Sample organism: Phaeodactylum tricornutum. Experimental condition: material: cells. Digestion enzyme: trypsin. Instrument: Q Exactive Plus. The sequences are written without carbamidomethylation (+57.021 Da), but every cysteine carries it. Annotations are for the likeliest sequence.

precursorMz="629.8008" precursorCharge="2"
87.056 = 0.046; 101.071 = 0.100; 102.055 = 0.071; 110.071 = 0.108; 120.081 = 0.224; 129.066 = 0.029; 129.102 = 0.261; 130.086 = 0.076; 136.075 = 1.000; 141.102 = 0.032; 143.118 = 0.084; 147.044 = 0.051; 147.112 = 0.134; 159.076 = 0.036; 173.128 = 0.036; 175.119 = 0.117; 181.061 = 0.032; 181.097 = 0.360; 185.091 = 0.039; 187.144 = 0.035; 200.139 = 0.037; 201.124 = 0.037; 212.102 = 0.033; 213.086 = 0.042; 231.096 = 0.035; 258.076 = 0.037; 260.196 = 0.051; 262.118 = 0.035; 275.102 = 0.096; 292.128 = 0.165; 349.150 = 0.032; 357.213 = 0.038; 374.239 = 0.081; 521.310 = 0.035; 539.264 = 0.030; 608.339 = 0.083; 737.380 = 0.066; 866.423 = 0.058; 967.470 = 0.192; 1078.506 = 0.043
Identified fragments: y1 +K = 147.112, y2 +L = 260.196, y3 +N = 374.239, y4 +F = 521.310, y5 +S = 608.339, y6 +E = 737.380, y7 +E = 866.423, y8 +T = 967.470, b2 +YQ = 292.128, y1-H2O = 129.102, y1-NH3 = 130.086, y3-NH3 = 357.213, y9-NH3 = 1078.506, y9-H2O++ = 539.264, b2-NH3 = 275.102, internal TE-H2O = 213.086, internal TE = 231.096, internal FN = 262.118, internal SFN = 349.150, Imm-N = 87.056, Imm-Q = 101.071, Imm-E = 102.055, Imm-F = 120.081, Imm-Y = 136.075
Leading candidate: YQTEESFNLK (prob. 0.99)
PTMs: none
Precursor error: -0.5 ppm
Matched intensity: 73%
Protein: Small ribosomal subunit protein uS14c (rps14, A0T0B3)
Location: 31-40
Species: Phaeodactylum tricornutum